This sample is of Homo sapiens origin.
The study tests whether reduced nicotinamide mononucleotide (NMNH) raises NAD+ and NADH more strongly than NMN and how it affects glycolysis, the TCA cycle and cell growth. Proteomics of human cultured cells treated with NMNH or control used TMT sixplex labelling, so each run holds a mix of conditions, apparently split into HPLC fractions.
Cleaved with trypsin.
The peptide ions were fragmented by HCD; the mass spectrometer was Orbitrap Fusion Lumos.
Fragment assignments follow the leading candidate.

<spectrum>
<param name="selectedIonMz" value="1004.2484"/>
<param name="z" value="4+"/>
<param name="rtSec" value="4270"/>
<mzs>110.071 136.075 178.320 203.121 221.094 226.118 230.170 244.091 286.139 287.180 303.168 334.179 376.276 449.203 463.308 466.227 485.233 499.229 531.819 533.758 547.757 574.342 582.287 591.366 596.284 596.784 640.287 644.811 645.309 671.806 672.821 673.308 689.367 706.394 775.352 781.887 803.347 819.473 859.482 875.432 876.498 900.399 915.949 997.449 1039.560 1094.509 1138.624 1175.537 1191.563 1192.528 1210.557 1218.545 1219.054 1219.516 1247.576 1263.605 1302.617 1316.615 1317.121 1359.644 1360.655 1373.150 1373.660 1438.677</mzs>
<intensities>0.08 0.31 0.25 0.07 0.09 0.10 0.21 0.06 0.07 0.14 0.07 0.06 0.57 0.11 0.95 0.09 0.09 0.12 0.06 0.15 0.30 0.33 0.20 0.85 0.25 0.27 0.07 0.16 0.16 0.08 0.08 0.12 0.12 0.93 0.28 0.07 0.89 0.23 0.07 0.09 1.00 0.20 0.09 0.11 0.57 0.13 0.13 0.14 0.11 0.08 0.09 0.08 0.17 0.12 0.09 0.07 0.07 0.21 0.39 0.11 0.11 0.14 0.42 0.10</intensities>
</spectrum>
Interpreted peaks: 376.276 y1 +K(+229.16) | 463.308 y2 +S | 591.366 y3 +Q | 706.394 y4 +D | 819.473 y5 +L | 876.498 y6 +G | 1039.560 y7 +Y | 1138.624 y8 +V | 221.094 b2 +YG | 803.347 b7 | 900.399 b8 +P | 997.449 b9 +P | 499.229 b9++ | 1094.509 b10 +P | 547.757 b10++ | 1191.563 b11 +P | 596.284 b11++ | 644.811 b12++ +P | 1218.545 b23++ | 1316.615 b25++ +PV | 1373.150 b26++ +L | 1438.677 b27++ +M | 574.342 y3-NH3 | 287.180 y3-H2O++ | 689.367 y4-NH3 | 859.482 y6-NH3 | 775.352 a7 | 226.118 internal PQ | 244.091 internal DQ | 286.139 internal GLD | 334.179 internal YGL | 449.203 internal YGLD | 110.071 Imm-H | 136.075 Imm-Y | 230.170 whole tag | 596.784 b11++ M+1 | 645.309 b12++ M+1 | 1219.054 b23++ M+1 | 1317.121 b25++ M+1 | 1373.660 b26++ M+1
Call: YGPQYGHPPPPPPPPEYGPHADSPVLMVYGLDQSK(+229.16) (99%)
Calculated mass: 4012.9661 Da
Mass error: -0.4 ppm
Share of listed intensity explained: 82%
Cleavages seen: 18 of 34
Protein match: Heterogeneous nuclear ribonucleoprotein L (HNRNPL, P14866)
Position in protein: 359-393
Protein's organism: Homo sapiens
Measured neutral mass: 4012.964 Da